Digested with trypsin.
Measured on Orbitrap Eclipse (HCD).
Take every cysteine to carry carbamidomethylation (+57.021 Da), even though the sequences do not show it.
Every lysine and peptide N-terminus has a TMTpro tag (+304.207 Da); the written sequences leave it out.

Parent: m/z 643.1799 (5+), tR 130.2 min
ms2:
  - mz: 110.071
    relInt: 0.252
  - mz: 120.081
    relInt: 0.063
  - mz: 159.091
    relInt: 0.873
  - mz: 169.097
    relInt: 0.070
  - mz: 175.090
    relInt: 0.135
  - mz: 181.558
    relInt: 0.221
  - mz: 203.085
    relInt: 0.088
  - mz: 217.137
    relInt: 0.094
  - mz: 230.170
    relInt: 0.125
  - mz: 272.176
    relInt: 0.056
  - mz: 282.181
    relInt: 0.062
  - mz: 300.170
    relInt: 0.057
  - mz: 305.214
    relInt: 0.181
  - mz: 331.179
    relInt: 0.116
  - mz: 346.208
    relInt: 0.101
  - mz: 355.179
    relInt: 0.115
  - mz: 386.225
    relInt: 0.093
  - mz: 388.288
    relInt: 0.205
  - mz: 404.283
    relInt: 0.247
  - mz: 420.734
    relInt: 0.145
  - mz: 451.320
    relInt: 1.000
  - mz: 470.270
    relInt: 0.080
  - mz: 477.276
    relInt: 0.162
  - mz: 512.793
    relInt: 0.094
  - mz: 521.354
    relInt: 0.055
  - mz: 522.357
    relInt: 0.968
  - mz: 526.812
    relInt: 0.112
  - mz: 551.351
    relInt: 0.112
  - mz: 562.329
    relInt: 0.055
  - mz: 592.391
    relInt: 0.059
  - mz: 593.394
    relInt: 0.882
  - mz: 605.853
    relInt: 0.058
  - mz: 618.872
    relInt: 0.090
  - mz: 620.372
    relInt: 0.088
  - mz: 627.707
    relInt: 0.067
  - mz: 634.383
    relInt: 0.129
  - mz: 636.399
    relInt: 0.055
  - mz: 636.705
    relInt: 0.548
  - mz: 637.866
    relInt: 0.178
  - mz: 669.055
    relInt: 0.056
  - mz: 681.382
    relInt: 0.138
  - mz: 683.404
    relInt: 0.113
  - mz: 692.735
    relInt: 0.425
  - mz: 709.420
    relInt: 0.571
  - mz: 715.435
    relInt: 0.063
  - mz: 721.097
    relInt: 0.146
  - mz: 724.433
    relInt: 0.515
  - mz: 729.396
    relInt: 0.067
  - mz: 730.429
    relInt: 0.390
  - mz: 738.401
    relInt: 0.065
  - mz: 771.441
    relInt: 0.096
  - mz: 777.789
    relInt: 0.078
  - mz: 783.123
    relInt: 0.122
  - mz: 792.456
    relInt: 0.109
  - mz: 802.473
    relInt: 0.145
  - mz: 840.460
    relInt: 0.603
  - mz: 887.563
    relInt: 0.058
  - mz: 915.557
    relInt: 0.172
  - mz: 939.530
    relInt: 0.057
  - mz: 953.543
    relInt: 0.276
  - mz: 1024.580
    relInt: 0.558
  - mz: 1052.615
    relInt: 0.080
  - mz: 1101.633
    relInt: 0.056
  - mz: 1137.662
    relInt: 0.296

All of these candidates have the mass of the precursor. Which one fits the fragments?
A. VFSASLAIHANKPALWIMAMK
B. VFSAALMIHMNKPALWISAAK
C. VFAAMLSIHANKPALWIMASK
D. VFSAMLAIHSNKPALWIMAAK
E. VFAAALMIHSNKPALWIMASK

It is D, VFSAMLAIHSNKPALWIMAAK.

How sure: 0.99
Explained peaks: 110.07 = imm H, 120.08 = imm F, 159.09 = imm W, 169.10 = internal-PA, 175.09 = internal-AM-CO, 203.09 = internal-AM, 272.18 = internal-LW-CO, 282.18 = internal-PAL, 300.17 = internal-LW, 305.21 = whole tag, 404.28 = b1, 451.32 = y1, 522.36 = y2, 551.35 = b2, 593.39 = y3, 620.37 = b3-H2O, 634.38 = internal-SNK, 636.71 = b12 3+, 637.87 = b9 2+, 669.06 = b13 3+, 681.38 = b10 2+, 692.74 = b14 3+, 709.42 = b4, 724.43 = y4, 729.40 = b11-H2O 2+, 730.43 = b15 3+, 738.40 = b11 2+, 771.44 = internal-HSNK, 792.46 = b16 3+, 840.46 = b5, 953.54 = b6, 1024.58 = b7, 1137.66 = b8